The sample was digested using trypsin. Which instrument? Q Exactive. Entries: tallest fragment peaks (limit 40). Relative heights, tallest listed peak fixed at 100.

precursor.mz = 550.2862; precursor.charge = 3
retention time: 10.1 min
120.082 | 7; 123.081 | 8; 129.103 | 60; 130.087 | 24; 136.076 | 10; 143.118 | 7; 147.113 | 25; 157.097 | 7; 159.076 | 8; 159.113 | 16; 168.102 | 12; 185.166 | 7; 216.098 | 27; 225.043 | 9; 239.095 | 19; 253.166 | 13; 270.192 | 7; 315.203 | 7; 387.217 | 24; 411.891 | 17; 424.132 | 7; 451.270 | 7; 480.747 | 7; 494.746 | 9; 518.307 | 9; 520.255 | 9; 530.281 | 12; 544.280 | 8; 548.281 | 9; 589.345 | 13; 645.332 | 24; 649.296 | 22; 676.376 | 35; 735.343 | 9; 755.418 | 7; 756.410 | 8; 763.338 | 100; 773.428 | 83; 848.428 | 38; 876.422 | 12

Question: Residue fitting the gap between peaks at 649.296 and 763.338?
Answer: Peak-to-peak difference 114.042; matches asparagine (N), residue mass 114.043.

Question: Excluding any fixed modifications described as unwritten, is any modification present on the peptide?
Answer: No modifications to list.

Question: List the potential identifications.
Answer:
1) YRAEENIPSASQRK	near certain

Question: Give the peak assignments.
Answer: 129.10 y1-H2O, 130.09 y1-NH3, 136.08 imm Y, 147.11 y1, 159.08 int SA, 216.10 int SQ, 387.22 y7^2, 518.31 y4, 520.26 b4, 544.28 p-H2O^3, 589.35 y5, 649.30 b5, 676.38 y6, 735.34 a6, 755.42 y7-H2O, 763.34 b6, 773.43 y7, 848.43 a7, 876.42 b7

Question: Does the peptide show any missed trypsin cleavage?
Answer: Number missed: 2, directly after R2 and R13.

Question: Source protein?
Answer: RNA polymerase, sigma-54 (Sigma N) factor (rpoN, A0A0K2G9L8), residues 486 to 499.

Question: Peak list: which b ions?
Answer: b4, b5, b6 and b7.

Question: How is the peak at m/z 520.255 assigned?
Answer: The signal at m/z 520.255 is annotated b4: the first 4 residues (YRAE), charge 1+.